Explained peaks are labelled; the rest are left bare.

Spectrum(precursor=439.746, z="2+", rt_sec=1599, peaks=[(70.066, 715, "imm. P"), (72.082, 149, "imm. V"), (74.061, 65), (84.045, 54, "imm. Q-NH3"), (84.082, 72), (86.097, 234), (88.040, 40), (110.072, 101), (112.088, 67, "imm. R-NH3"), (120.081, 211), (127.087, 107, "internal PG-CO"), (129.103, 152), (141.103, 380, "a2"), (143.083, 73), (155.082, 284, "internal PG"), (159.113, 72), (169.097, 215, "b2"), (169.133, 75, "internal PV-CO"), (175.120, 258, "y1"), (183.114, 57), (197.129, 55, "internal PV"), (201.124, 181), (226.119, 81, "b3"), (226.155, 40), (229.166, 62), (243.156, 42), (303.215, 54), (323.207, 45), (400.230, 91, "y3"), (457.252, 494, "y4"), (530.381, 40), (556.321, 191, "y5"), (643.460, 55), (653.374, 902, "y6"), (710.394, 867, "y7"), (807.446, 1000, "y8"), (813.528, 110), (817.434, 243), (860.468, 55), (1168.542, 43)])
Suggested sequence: APGPVGPQR
Posterior probability: 99%
Chemical formula: C38H63N13O11
Theoretical neutral mass: 877.4770 Da
Cleavages seen: 7 of 8
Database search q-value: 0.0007
Protein match: MyoD family inhibitor domain-containing protein (MDFIC, Q9P1T7)
Location: 9-17

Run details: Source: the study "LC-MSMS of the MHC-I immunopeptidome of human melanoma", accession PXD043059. The sample under study is from Homo sapiens. No protease was added before measurement. Instrument for these spectra: orbitrap.